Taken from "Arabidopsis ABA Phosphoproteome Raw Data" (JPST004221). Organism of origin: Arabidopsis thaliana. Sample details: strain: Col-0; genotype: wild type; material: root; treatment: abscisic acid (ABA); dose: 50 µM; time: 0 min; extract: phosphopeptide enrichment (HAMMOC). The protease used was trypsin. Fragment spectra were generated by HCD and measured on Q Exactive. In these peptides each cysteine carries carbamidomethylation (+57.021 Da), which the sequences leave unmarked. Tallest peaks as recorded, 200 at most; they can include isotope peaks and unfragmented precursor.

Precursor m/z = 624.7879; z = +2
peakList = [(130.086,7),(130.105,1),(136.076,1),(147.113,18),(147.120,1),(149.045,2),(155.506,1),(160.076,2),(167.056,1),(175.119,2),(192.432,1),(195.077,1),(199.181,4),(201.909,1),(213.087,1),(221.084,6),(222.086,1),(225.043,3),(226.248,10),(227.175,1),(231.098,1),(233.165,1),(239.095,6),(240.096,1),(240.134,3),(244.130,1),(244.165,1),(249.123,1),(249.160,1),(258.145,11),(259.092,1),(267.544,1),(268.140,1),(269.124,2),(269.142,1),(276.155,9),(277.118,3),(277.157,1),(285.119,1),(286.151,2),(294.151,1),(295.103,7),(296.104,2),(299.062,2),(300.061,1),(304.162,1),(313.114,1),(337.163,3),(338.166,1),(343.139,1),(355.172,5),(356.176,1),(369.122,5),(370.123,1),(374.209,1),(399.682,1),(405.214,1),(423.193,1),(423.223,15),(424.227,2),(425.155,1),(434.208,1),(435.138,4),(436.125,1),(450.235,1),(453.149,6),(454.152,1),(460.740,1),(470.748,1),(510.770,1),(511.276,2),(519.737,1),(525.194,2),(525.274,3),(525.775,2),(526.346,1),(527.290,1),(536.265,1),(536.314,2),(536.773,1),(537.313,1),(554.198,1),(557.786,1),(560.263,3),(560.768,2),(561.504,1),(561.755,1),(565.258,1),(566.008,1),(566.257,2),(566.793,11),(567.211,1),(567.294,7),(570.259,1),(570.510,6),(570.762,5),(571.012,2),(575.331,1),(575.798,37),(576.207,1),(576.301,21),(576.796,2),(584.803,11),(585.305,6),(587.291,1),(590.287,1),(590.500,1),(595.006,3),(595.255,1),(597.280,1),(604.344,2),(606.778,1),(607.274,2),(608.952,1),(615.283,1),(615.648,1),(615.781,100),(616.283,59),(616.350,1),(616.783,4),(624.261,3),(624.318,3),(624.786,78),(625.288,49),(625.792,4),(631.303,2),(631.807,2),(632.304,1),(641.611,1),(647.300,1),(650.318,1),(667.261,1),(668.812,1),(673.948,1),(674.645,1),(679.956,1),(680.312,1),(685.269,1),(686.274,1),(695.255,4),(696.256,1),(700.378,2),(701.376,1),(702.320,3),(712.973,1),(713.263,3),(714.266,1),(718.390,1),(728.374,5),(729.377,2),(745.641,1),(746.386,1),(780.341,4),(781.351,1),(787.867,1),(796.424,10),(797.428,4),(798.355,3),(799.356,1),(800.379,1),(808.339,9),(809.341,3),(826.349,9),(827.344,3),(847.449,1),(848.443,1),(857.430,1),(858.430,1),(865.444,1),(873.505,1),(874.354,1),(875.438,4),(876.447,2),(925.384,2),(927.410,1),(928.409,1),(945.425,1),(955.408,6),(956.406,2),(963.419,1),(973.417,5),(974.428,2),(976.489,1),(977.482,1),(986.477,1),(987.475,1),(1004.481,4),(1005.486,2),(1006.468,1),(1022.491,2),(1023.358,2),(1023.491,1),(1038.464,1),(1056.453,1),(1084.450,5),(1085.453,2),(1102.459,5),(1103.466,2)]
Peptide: ERS(+79.97)PYIFEK, high
PTMs: phosphorylation on S3; Error: +2.0 ppm; Share of listed intensity explained: 71%; Backbone bonds with an ion: 7 of 8; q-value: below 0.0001; Order taken from the database: P4-Y5
Peak labels: y1-NH3 (130.086), immonium Y (136.076), y1 (147.113), int(FE-CO) (249.123), y2-H2O (258.145), b2-H2O (268.140), b2-NH3 (269.124), y2 (276.155), int(FE) (277.118), y2 isotope (277.157), b2 (286.151), b3-H3PO4 (355.172), b3-H3PO4 isotope (356.176), int(PYI) (374.209), y3-H2O (405.214), y3 (423.223), y3 isotope (424.227), a3 (425.155), b3-H2O (435.138), b3-NH3 (436.125), b3 (453.149), b3 isotope (454.152), y8-H3PO4++ (511.276), y8++ (560.263), y8++ isotope (560.768), p-H3PO4++ (575.798), p-H3PO4++ isotope (576.301), b5-H3PO4 (615.283), p-H2O++ (615.781), p-H2O++ isotope (616.283), p-H2O++ 2nd isotope (616.783), p++ (624.786), p++ isotope (625.288), p++ 2nd isotope (625.792), int(PYIFE) (650.318), a5 (685.269), a5 isotope (686.274), b5-H2O (695.255), b5-H2O isotope (696.256), b5 (713.263), b5 isotope (714.266), b6-H3PO4 (728.374), b6-H3PO4 isotope (729.377), y6 (796.424), y6 isotope (797.428), a6 (798.355), a6 isotope (799.356), b6-H2O (808.339), b6-H2O isotope (809.341), b6 (826.349), y7-H3PO4 (865.444), b7-H3PO4 (875.438), b7-H3PO4 isotope (876.447), a7 (945.425), b7-H2O (955.408), b7-H2O isotope (956.406), y7 (963.419), b7 (973.417), b7 isotope (974.428), b8-H3PO4 (1004.481), b8-H3PO4 isotope (1005.486), b8-H2O (1084.450), b8-H2O isotope (1085.453), b8 (1102.459), b8 isotope (1103.466)